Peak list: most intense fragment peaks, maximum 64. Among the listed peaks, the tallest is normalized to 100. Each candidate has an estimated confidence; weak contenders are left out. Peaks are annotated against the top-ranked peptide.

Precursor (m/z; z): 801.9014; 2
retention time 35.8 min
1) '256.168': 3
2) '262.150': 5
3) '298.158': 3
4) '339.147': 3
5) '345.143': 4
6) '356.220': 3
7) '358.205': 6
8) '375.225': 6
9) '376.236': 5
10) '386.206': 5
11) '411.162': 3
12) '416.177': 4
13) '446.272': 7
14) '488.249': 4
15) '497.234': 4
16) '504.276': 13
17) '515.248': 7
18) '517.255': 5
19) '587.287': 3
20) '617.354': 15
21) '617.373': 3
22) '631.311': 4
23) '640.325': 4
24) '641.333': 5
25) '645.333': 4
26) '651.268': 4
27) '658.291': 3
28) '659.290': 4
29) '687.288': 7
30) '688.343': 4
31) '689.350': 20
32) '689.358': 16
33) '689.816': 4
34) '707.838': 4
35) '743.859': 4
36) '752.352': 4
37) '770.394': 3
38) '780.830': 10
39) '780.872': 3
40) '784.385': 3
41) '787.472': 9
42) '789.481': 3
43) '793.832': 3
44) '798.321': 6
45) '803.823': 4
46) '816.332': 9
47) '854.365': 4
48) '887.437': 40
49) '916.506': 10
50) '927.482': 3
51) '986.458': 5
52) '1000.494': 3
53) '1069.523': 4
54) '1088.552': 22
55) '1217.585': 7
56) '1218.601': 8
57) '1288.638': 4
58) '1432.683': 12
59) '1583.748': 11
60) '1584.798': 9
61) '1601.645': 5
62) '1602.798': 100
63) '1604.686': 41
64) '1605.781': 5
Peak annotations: 262.150 y2; 504.276 y4; 617.354 y5; 787.472 y7; 916.506 y8; 1088.552 y10; 1217.585 y11; 1288.638 y12; 688.343 y13 2+; 1432.683 y14; 386.206 b5; 515.248 b6; 687.288 b8; 816.332 b9; 986.458 b11; 358.205 y3-NH3; 707.838 y14-H2O 2+; 743.859 y15-NH3 2+; 497.234 b6-H2O; 798.321 b9-H2O; 1602.798 p; 356.220 int LLE
Plausible peptides:
* VAGSAEGDEGLLELSR (99%)
Theoretical neutral mass: 1601.7897 Da | Mass error: -0.9 ppm | Intensity explained: 47% | Backbone bonds with an ion: 10 of 15 | Protein match: Histidine--tRNA ligase (hisS, Q9A2P3) | Position in protein: 267-282 | Taxon: Caulobacter vibrioides | Precursor neutral mass: 1601.788 Da | Order taken from the database: V1-A2, G7-D8, G10-L11, E13-L14, S15-R16

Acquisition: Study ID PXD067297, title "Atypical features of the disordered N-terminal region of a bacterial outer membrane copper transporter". Taxonomy: Caulobacter vibrioides NA1000. Sample details: strain: NA1000; medium: PYE. The digestion used trypsin. Acquired on timsTOF Pro.